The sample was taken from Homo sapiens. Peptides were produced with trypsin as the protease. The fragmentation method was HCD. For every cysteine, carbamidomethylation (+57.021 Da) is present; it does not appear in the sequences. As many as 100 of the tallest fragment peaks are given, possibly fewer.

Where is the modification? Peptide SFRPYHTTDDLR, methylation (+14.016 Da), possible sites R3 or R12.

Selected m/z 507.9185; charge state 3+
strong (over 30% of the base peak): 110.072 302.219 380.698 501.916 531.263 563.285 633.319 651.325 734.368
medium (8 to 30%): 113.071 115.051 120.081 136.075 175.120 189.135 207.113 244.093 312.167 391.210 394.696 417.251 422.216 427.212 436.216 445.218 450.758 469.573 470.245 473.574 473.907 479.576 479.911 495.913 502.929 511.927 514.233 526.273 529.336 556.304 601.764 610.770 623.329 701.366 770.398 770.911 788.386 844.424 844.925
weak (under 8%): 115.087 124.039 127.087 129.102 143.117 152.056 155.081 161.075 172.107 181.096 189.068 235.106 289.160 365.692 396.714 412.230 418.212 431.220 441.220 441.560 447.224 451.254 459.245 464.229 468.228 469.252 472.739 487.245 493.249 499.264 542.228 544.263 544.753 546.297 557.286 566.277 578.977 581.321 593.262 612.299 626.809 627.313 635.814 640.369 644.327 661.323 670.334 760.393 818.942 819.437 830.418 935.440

The ion evidence from y2 at 302.219, y5 at 633.319 and b5 at 651.325 matches a modified R12 and not a modification on R3. So it is R12: SFRPYHTTDDLR(+14.02).

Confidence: 0.99
Fragment ions: imm. H 110.07; imm. F 120.08; imm. Y 136.08; y1-NH3 172.11; y1 189.14; a2 207.11; b2 235.11; y2 302.22; b3 391.21; b6 2+ 394.70; y7-H2O 2+ 427.21; y7 2+ 436.22; b7 2+ 445.22; prec-H2O 3+ 501.92; y9 2+ 566.28; b10-H2O 2+ 601.76; b10 2+ 610.77; a5 623.33; y5 633.32; y10-NH3 2+ 635.81; y10 2+ 644.33; b5 651.33; y6 734.37; a6 760.39; b6 788.39